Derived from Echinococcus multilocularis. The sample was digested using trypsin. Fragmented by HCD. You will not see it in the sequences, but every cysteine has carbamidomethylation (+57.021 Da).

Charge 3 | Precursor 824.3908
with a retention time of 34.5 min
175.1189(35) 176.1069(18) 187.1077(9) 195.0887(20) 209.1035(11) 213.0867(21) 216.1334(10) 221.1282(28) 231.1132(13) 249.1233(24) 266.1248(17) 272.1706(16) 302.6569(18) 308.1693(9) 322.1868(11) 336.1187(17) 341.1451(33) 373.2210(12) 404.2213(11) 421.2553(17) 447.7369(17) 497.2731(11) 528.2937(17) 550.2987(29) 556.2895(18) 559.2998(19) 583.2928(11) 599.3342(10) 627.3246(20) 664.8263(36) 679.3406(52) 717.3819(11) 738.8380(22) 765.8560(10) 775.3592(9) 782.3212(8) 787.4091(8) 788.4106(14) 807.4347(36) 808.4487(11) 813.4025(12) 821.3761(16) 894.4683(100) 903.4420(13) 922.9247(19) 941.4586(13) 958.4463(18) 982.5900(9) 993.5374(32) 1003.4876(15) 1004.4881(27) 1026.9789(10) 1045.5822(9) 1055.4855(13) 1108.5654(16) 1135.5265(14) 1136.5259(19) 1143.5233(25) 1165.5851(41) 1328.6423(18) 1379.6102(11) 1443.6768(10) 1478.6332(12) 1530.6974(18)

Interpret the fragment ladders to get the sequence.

From precursor m/z 824.3908 and charge 3+, the neutral mass comes to 2470.151 Da.

From the C-terminus, the y series, with water plus one proton (19.018) as its origin:
y1 175.1189: +156.1011 = R
y2 322.1868: +147.0679 = F
y3 421.2553: +99.0685 = V
y4 550.2987: +129.0434 = E
y5 679.3406: +129.0419 = E
y6 807.4347: +128.0941 = K
y7 894.4683: +87.0336 = S
y8 993.5374: +99.0691 = V
y9 1108.5654: +115.0280 = D
y10 1165.5851: +57.0197 = G
y11 1328.6423: +163.0572 = Y
y12 1443.6768: +115.0345 = D
y13 1530.6974: +87.0206 = S
What remains between the final y ion and the whole peptide (MH+)? 940.46 = an unassigned stretch

b series, N-terminal residue first, counted from a proton (1.007):
b2 249.1233: +248.1160 = a gap that may be F + T (this step gives no order)
b? 556.2895: +307.1662 = an unassigned stretch
b? 627.3246: +71.0351 = A
b? 813.4025: +186.0779 = W
b? 941.4586: +128.0561 = Q
b? 1143.5233: +202.0647 = a gap that may be A + M, or D + S (this step gives no order)
b? 1478.6332: +335.1099 = an unassigned stretch

These singly charged ions give only part of the sequence: (248.1160 Da)(307.1662 Da)AWQSDYGDVSKEEVFR.

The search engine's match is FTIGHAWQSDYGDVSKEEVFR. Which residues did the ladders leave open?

248.1160: FT, 248.116 by calculation
307.1662: IGH, 307.164 by calculation
Whole peptide: calculated 2470.155 Da, measured 2470.151.

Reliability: firm
Marked peaks:
mz,ion
175.12,y(1)
187.11,internal VS
195.09,internal GH
209.10,internal HA
216.13,internal SK
221.13,a(2)
231.11,b(2)-H2O
249.12,b(2)
266.12,internal GHA
308.17,internal IGH
322.19,y(2)
336.12,internal DYG
404.22,y(6)²⁺
421.26,y(3)
447.74,y(7)²⁺
497.27,y(8)²⁺
528.29,a(5)
550.30,y(4)
556.29,b(5)
583.29,y(10)²⁺
599.33,a(6)
627.32,b(6)
664.83,y(11)²⁺
679.34,y(5)
765.86,y(13)²⁺
807.43,y(6)
813.40,b(7)
821.38,y(14)-NH3²⁺
894.47,y(7)
922.92,y(15)²⁺
941.46,b(8)
958.45,y(16)²⁺
993.54,y(8)
1026.98,y(17)²⁺
1055.49,y(18)²⁺
1108.57,y(9)
1143.52,b(10)
1165.59,y(10)
1328.64,y(11)
1443.68,y(12)
1478.63,b(13)
1530.70,y(13)
Further peaks fit a co-eluting peptide: VAPDQMTDLDWTPR (2+, m/z 822.89): y(2) 272.17, y(3) 373.22, y(4) 559.30, y(6) 787.41, y(8) 1003.49